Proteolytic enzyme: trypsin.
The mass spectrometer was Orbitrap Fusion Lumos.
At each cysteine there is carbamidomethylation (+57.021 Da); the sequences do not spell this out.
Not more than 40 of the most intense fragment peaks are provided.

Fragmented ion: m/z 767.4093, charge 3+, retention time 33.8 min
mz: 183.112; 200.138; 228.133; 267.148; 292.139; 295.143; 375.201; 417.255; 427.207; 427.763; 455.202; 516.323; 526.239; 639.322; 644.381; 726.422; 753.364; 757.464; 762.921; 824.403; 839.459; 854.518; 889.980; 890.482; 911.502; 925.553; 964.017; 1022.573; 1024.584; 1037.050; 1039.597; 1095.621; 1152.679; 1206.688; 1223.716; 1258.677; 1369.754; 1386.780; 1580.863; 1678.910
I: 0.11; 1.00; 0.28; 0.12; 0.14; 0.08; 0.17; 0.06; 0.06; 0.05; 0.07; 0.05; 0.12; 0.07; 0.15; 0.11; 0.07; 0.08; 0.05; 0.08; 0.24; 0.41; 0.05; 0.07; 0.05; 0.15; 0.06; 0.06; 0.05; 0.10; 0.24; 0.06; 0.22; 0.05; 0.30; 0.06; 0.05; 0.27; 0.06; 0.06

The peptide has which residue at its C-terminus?
Lysine, K.

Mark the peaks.
200.138 a2
228.133 b2
267.148 int. FF-CO
292.139 int. PGH
295.143 int. FF
375.201 b3
417.255 y3
427.763 y7++
455.202 int. PGHY
516.323 y4
526.239 int. PGHYA
639.322 int. PGHYAL
644.381 y5
757.464 y6
839.459 y15++
854.518 y7
889.980 y16++
890.482 y16++ 13C
925.553 y8
1022.573 y9-NH3
1037.050 y18++
1039.597 y9
1152.679 y10
1206.688 y11-NH3
1223.716 y11
1369.754 y12-NH3
1386.780 y12
1580.863 y14

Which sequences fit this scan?
NIFFTPGHYALNAPIQVNRK, probability 0.99

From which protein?
Beta-1,3-glucanase-like protein (Fjoh_0200, A5FNI7), residues 412 to 431.